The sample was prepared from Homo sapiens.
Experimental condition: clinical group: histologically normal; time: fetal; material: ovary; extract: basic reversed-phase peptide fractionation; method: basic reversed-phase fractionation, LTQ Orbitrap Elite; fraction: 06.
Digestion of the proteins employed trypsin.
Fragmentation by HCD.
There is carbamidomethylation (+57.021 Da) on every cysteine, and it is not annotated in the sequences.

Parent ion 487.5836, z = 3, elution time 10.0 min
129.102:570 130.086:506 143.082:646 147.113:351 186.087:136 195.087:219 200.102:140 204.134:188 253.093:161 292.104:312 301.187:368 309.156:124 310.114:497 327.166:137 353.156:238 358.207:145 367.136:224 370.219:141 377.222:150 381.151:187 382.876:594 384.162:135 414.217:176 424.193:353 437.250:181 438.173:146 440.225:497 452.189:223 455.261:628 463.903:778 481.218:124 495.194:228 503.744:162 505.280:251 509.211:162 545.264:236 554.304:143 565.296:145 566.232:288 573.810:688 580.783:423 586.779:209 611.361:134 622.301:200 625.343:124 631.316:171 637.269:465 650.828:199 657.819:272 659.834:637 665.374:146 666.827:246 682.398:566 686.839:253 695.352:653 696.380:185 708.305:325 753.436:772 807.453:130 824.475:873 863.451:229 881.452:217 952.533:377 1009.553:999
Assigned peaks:
| m/z | ion |
|---|---|
| 147.113 | y1 |
| 204.134 | y2 |
| 301.187 | y3 |
| 358.207 | y4 |
| 455.261 | y5 |
| 611.361 | y6 |
| 682.398 | y7 |
| 753.436 | y8 |
| 377.222 | y8^2 |
| 824.475 | y9 |
| 952.533 | y10 |
| 1009.553 | y11 |
| 505.280 | y11^2 |
| 573.810 | y12^2 |
| 659.834 | y14^2 |
| 440.225 | y14^3 |
| 695.352 | y15^2 |
| 463.903 | y15^3 |
| 143.082 | b2 |
| 200.102 | b3 |
| 452.189 | b5 |
| 509.211 | b6 |
| 637.269 | b7 |
| 708.305 | b8 |
| 503.744 | b11^2 |
| 580.783 | b13^2 |
| 657.819 | b15^2 |
| 129.102 | y1-H2O |
| 130.086 | y1-NH3 |
| 665.374 | y7-NH3 |
| 807.453 | y9-NH3 |
| 565.296 | y12-NH3^2 |
| 650.828 | y14-H2O^2 |
| 686.839 | y15-NH3^2 |
| 424.193 | a5 |
| 481.218 | a6 |
| 186.087 | internal-GQ |
| 195.087 | internal-HG |
| 253.093 | internal-DH |
| 309.156 | internal-PGPG |
| 310.114 | internal-GDH |
| 367.136 | internal-GDHG |
| 370.219 | internal-AAAR |
| 381.151 | internal-AGDH |
| 438.173 | internal-DHGQ |
Matches: {"AAGDHGQAAARPGPGK": 0.99}
Modified residues: none; Mass error: +0.6 ppm; Protein match: Testis-specific Y-encoded-like protein 5 (TSPYL5, Q86VY4); Measured neutral mass: 1459.729 Da; Stretches of unproven order: none